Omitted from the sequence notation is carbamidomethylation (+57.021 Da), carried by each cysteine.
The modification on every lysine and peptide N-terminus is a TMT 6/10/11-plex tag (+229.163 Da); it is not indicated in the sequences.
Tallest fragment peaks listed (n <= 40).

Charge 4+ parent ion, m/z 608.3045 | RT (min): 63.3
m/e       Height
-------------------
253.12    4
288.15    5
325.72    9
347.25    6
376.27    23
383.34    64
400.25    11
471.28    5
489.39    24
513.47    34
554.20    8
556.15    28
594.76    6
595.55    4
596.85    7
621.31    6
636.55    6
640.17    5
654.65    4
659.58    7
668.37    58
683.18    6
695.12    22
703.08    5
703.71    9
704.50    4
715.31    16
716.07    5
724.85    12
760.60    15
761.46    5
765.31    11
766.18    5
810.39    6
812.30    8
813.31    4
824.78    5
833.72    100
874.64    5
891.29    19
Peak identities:
* 288.15 = y2
* 325.72 = b4^2
* 383.34 = b5^2
* 400.25 = b2
* 513.47 = b7^2 or b3
* 554.20 = y4
* 556.15 = y13^3
* 621.31 = b9^2
* 683.18 = y5
* 695.12 = b10^2
* 703.71 = y11^2
* 715.31 = b16^3 or y17^3
* 760.60 = b11^2
* 765.31 = b5
* 766.18 = b5 M+1
* 812.30 = y6
* 813.31 = y6 M+1
* 833.72 = y13^2
* 874.64 = b13^2
* 891.29 = y14^2
Assignment: GIIHDPYSEFMVEEHELR
Match confidence: 0.99
Modified residues: only the fixed ones; Formula: C106[13C]4H165N26[15N]O33S; Calculated mass: 2429.1888 Da; Matched intensity: 66%; Precursor neutral mass: 2429.189 Da

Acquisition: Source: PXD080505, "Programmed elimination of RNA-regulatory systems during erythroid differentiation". The study's record names Homo sapiens and Mus musculus. The sample: material: sorted blood reticulocytes; method: TMT multiplexed, SPS-MS3 with FAIMS; fraction: BPRP fraction 10. Protease: trypsin. Tandem mass spectra were obtained by CID. MS2 resolution: low (0.5 m/z tolerance).